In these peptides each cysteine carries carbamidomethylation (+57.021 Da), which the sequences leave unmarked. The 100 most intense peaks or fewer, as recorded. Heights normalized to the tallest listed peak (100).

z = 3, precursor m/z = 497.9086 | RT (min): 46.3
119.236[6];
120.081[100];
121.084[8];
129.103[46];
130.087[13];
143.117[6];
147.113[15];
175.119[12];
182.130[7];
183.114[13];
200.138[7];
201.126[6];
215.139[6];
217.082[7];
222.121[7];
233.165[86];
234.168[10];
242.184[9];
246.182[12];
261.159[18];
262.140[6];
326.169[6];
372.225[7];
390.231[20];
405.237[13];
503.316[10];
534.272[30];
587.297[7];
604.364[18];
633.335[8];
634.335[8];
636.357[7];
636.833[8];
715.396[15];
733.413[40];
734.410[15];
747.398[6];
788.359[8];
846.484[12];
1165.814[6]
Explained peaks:
m/z 534.272: y4
m/z 183.114: b2-NH3
m/z 175.119: y1
m/z 633.335: y5
m/z 182.130: b2-H2O
m/z 200.138: b2
Match: KAEQTDDAVEVMR - 0.90
Modifications: none | Explained intensity: 12% | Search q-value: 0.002 | Observed mass: 1490.704 Da | Order taken from the database: K1-A2, E3-A8, E10-M12

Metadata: Species in the dataset: Streptococcus pneumoniae TIGR4 and Streptococcus pneumoniae D39. Protease used: trypsin. The data come from Q Exactive HF.